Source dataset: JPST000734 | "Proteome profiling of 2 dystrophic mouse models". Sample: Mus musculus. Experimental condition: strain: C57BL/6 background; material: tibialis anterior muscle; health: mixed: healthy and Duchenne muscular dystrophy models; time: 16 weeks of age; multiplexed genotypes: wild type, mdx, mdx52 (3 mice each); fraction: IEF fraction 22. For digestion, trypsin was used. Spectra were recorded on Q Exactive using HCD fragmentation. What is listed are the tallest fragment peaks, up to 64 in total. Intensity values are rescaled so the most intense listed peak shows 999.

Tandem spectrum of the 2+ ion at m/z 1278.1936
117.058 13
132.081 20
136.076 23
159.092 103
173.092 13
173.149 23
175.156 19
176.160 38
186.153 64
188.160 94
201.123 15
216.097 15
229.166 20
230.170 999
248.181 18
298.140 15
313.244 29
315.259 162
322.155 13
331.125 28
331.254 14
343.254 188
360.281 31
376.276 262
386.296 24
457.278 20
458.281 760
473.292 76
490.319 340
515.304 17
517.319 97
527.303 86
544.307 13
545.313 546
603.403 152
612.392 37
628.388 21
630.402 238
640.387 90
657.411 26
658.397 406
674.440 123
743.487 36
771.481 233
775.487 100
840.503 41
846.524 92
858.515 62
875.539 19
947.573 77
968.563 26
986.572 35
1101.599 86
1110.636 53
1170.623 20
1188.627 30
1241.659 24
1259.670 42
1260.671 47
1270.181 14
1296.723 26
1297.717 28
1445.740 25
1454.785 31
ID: [TMT6plex]-IDSIISQDSAWYTATAINK[TMT6plex], probability 99%
Formula: C109[13C]8H185N25[15N]2O36
Theoretical neutral mass: 2554.3685 Da
Intensity explained: 91%
Bonds covered: 18 of 18
Protein match: Titin (Ttn, A2ASS6)
Position in protein: 1623-1641
Taxon: Mus musculus
Ion assignments: y1 376.276, y2 490.319, y3 603.403, y4 674.440, y5 775.487, y6 846.524, y7 947.573, y8 1110.636, y9 1296.723, y11 1454.785, b1 343.254, b2 458.281, b3 545.313, b4 658.397, b5 771.481, b6 858.515, b7 986.572, b8 1101.599, b9 1188.627, b10 1259.670, b11 1445.740, y2-NH3 473.292, y4-NH3 657.411, b3-H2O 527.303, b4-H2O 640.387, b6-H2O 840.503, b7-H2O 968.563, b9-H2O 1170.623, b10-H2O 1241.659, a1 315.259, a3 517.319, a4 630.402, a5 743.487, internal TA 173.092, internal SI 201.123, internal SQ 216.097, internal SQD 331.125, immonium Y 136.076, immonium W 159.092, intact tag 230.170, b10 iso1 1260.671, y9 iso1 1297.717